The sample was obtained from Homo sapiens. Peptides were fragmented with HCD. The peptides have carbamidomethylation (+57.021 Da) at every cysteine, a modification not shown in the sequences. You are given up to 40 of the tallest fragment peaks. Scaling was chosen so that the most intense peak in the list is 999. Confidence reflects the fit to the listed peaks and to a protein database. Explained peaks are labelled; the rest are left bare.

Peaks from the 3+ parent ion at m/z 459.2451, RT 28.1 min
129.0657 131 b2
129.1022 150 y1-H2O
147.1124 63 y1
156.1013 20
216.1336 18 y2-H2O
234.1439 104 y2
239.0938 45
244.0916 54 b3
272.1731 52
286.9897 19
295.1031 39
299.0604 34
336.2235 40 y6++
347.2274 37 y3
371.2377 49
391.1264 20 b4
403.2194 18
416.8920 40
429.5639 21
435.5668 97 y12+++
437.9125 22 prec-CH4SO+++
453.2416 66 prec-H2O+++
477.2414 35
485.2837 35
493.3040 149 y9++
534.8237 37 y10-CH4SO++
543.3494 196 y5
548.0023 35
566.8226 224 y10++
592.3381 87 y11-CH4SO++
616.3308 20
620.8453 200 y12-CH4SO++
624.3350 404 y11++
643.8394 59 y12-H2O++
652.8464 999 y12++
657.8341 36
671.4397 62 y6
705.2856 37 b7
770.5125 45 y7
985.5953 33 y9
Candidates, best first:
  AGDM(+15.99)SQVKPVLSK, probability 99%
Modifications: oxidation on M4 | Chemical formula: C58H102N16O20S | Matched intensity: 87% | Bond coverage: 10 of 12 | From protein: C-Jun-amino-terminal kinase-interacting protein 3 (MAPK8IP3, Q9UPT6) | Residues: 1308-1320 | Organism: Homo sapiens | Measured neutral mass: 1374.713 Da